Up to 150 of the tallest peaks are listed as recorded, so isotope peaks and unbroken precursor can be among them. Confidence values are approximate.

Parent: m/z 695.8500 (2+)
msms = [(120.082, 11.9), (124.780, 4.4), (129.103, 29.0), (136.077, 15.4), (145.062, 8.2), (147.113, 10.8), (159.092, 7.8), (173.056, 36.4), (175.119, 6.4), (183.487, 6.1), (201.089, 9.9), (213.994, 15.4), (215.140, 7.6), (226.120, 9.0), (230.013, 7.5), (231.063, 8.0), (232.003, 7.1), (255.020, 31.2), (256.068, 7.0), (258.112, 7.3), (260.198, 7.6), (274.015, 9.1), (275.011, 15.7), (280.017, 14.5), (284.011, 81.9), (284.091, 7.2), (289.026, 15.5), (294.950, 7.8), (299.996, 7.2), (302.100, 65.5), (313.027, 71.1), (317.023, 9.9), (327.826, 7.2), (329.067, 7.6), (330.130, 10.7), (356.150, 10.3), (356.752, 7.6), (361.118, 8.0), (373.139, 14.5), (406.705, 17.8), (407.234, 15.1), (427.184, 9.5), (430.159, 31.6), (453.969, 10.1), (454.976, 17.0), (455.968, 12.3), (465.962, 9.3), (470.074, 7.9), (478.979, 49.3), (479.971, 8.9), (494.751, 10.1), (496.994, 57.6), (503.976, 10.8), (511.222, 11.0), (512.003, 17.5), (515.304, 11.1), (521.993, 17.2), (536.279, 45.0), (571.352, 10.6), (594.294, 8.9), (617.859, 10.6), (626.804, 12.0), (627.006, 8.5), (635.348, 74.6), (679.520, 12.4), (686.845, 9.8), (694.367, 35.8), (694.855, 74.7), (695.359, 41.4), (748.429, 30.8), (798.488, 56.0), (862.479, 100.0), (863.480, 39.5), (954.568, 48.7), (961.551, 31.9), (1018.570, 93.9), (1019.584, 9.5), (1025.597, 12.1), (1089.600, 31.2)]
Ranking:
#1 DGEAGVNIVEM(+15.99)LK (90%)
Mods: oxidation on M11 | Formula: C58H99N15O22S | Error: +3.2 ppm | Matched intensity: 45% | Bond coverage: 11 of 12 | Taxon: Homo sapiens | Precursor neutral mass: 1389.685 Da | Stretches of unproven order: D1-G2
Peak identities: y7 at 862.479; y9 at 1018.570; y5 at 635.348; b3 at 302.100; y9-CH4SO at 954.568; y4 at 536.279; y7 isotope at 863.480; b2 at 173.056; y8 at 961.551; b5 at 430.159; y10 at 1089.600; y6 at 748.429; y1-H2O at 129.103; y3 at 407.234; b4 at 373.139; y10-CH4SO at 1025.597; b6-H2O at 511.222; y1 at 147.113; y5-CH4SO at 571.352; int. EA at 201.089; precursor-H2O++ at 686.845; a2 at 145.062; y2 at 260.198; int. GEA at 258.112; b3-H2O at 284.091

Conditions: The sample is from Homo sapiens. The spectra were recorded with HCD fragmentation.